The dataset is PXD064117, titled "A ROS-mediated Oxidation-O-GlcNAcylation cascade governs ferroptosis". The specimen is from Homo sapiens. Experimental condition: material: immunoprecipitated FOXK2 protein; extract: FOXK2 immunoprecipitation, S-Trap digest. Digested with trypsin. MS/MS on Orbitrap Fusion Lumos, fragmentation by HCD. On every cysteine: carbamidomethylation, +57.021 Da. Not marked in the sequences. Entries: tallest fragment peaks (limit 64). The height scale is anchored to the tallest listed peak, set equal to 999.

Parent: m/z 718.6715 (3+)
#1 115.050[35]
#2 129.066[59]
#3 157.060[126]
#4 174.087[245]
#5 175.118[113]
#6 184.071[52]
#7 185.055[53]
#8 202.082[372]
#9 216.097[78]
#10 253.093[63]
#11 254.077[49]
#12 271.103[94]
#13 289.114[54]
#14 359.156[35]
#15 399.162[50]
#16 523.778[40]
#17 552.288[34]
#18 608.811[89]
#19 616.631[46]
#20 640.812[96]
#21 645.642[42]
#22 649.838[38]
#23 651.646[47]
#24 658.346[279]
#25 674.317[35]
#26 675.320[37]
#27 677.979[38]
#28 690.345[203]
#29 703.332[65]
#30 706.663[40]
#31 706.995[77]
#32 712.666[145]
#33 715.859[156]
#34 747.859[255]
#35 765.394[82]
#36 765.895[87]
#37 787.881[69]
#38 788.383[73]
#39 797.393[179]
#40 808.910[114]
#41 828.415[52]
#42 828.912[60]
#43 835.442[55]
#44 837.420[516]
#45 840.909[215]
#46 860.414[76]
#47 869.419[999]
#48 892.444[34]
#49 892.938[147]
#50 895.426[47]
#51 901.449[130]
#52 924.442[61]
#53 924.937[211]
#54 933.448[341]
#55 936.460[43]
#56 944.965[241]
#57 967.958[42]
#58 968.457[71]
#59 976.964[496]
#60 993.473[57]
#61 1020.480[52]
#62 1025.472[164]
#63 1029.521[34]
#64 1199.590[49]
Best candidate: NSSQGSVDVSM(ox)GHSSFISRR [0.99]
Modified residues: oxidation on M11
Elemental formula: C86H140N30O33S
Error: +0.3 ppm
Matched intensity: 81%
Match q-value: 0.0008
From protein: Forkhead box protein K2 (FOXK2, Q01167)
Neutral mass: 2152.993 Da
Explained peaks:
174.09  a2
175.12  y1
184.07  b2-H2O
185.06  b2-NH3
202.08  b2
216.10  internal-SQ
271.10  b3-H2O
289.11  b3
359.16  internal-GSVD
399.16  b4-H2O
523.78  y9++
608.81  y11-CH4SO++
640.81  y11++
651.65  y18+++
658.35  y12-CH4SO++
690.35  y12++
712.67  parent-H2O+++
715.86  y13-CH4SO++
747.86  y13++
765.39  y14-CH4SO++
765.90  y14-CH4SO++ M+1
788.38  y14-H2O++
797.39  y14++
808.91  y15-CH4SO++
835.44  y7-NH3
837.42  y16-CH4SO++
840.91  y15++
860.41  y16-H2O++
869.42  y16++
901.45  y17-CH4SO++
924.44  y17-H2O++
924.94  y17-NH3++
933.45  y17++
944.97  y18-CH4SO++
967.96  y18-H2O++
968.46  y18-NH3++
976.96  y18++
1020.48  y19++
1029.52  y9-NH3